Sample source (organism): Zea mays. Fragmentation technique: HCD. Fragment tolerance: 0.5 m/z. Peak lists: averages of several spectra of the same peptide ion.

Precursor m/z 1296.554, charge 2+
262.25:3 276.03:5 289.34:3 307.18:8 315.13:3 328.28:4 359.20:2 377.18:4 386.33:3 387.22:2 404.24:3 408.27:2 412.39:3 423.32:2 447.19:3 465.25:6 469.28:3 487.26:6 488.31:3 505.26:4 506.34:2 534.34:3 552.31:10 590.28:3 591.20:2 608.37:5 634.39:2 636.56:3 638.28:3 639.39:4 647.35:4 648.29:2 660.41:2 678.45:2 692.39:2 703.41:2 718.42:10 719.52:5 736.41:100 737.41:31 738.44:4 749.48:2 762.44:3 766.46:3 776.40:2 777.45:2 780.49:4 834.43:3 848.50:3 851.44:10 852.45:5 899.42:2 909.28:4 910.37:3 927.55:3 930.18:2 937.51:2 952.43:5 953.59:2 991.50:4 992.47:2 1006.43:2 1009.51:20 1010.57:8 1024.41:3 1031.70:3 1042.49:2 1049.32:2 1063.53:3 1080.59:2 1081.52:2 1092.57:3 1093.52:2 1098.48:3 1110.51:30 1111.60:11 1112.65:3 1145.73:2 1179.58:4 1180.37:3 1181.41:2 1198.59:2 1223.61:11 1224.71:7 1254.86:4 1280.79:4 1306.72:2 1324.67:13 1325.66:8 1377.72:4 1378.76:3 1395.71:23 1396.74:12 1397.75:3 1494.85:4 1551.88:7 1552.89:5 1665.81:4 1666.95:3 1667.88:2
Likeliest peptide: SGMGATC(cam)DFNGVATLTGTDPSSGTC(cam)K
Conf.: 99%
Formula: C103H166N30O42S3; Theoretical neutral mass: 2591.0938 Da; Matched intensity: 72%; Bonds covered: 18 of 25; Stretches of unproven order: S1-A5, C7-F9, C25-K26
Assignments:
m/z 736.41: y7
m/z 737.41: y7 isotope
m/z 1110.51: y11
m/z 1395.71: y14
m/z 1009.51: y10
m/z 1324.67: y13
m/z 1396.74: y14 isotope
m/z 1223.61: y12
m/z 1111.60: y11 isotope
m/z 552.31: y5
m/z 851.44: y8
m/z 718.42: y7-H2O
m/z 1010.57: y10 isotope
m/z 1325.66: y13 isotope
m/z 307.18: y2
m/z 1551.88: y16
m/z 487.26: b6-H2O
m/z 465.25: y4
m/z 1552.89: y16 isotope
m/z 852.45: y8 isotope
m/z 952.43: y9
m/z 719.52: y7-H2O isotope
m/z 639.39: y6
m/z 505.26: b6
m/z 1494.85: y15
m/z 1377.72: y14-H2O
m/z 647.35: b7-H2O
m/z 1179.58: b12-H2O
m/z 991.50: y10-H2O
m/z 1665.81: y17
m/z 404.24: b5
m/z 1666.95: y17 isotope
m/z 1098.48: b11
m/z 534.34: y5-H2O
m/z 1092.57: y11-H2O
m/z 488.31: b6-H2O isotope
m/z 834.43: y8-NH3
m/z 1024.41: b10-NH3
m/z 315.13: b4-H2O
m/z 1081.52: b11-NH3
m/z 776.40: y16 2+
m/z 408.27: y3
m/z 899.42: a9
m/z 1306.72: y13-H2O
m/z 953.59: y9 isotope